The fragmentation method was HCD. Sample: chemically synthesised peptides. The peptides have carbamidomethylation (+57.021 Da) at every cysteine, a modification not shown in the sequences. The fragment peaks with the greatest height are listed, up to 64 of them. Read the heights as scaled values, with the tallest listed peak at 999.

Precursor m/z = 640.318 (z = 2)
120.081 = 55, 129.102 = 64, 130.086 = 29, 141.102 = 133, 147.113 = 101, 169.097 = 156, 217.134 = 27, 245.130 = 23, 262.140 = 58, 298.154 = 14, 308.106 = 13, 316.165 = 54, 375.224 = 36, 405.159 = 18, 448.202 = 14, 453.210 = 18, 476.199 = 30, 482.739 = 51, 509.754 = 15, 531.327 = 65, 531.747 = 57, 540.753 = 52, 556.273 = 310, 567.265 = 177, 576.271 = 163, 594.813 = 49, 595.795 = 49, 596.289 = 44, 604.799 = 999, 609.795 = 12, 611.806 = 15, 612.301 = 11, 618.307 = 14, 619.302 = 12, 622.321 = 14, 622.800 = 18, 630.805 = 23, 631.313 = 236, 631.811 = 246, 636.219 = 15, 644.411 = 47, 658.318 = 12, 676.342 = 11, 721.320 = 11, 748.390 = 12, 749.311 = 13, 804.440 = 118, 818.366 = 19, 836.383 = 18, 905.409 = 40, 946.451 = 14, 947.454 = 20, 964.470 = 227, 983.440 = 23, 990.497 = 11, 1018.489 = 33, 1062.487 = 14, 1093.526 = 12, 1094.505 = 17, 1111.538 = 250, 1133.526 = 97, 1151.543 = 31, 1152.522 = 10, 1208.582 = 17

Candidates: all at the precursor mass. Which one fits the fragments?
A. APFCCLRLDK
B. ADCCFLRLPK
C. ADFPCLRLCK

Best fit: A

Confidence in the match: almost certain, 99%
Fragment annotation:
- y1, 147.113
- y2, 262.140
- y3, 375.224
- y4, 531.327
- y5, 644.411
- y6, 804.440
- y7, 964.470
- y7^2, 482.739
- y8, 1111.538
- y8^2, 556.273
- y9, 1208.582
- y9^2, 604.799
- b2, 169.097
- b3, 316.165
- b4, 476.199
- b6, 749.311
- b7, 905.409
- b7^2, 453.210
- b8, 1018.489
- b8^2, 509.754
- b9, 1133.526
- b9^2, 567.265
- y1-H2O, 129.102
- y1-NH3, 130.086
- y7-H2O, 946.451
- y8-H2O, 1093.526
- y8-NH3, 1094.505
- y9-H2O^2, 595.795
- y9-NH3^2, 596.289
- b3-H2O, 298.154
- a2, 141.102
- a4, 448.202
- a6, 721.320
- a8, 990.497
- prec-H2O^2, 631.313
- prec-NH3^2, 631.811
- internal-PF-CO, 217.134
- internal-PF, 245.130
- internal-FC, 308.106
- internal-PFC, 405.159
- imm F, 120.081